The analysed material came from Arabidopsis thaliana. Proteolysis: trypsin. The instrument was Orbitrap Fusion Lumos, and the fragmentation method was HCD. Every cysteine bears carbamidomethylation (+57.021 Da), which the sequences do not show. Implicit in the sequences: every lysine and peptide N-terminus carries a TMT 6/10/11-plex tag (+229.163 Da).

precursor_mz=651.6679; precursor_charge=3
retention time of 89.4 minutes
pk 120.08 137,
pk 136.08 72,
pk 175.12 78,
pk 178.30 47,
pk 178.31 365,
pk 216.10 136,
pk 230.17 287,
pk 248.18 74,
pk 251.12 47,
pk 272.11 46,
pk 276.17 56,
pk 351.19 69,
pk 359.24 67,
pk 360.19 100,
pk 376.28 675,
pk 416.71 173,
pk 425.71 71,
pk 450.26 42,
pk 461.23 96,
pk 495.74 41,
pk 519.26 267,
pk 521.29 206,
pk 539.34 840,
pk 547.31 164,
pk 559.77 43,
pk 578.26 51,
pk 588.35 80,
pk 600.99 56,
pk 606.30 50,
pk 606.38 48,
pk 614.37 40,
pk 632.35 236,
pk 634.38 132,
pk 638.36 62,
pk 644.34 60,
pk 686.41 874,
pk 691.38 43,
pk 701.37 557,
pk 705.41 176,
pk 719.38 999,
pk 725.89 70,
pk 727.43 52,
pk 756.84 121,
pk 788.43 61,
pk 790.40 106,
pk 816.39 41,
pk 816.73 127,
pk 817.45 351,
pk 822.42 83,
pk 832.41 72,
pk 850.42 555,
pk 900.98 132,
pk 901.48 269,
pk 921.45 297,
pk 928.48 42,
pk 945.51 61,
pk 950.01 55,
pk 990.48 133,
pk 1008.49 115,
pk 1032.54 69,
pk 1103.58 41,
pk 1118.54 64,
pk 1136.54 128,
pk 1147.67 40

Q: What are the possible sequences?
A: SSDLSMASQMFYK
Confidence: confident, 99%
Other contenders: none found

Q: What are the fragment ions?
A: {"imm F": 120.08, "imm Y": 136.08, "int. SQ": 216.10, "tag ion": 230.17, "y1": 376.28, "b3": 519.26, "y2": 539.34, "b4": 632.35, "y3": 686.41, "a5": 691.38, "b5-H2O": 701.37, "b5": 719.38, "y4": 817.45, "a6": 822.42, "b6-H2O": 832.41, "b6": 850.42, "b7": 921.45, "y5-NH3": 928.48, "y5": 945.51, "b8-H2O": 990.48, "b8": 1008.49, "y6": 1032.54, "y7": 1103.58, "b9-H2O": 1118.54, "b9": 1136.54}

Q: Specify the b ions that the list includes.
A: b3, b4, b5, b6, b7, b8 and b9.

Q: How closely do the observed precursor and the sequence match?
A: Theoretical m/z 651.6669; mass error +1.5 ppm.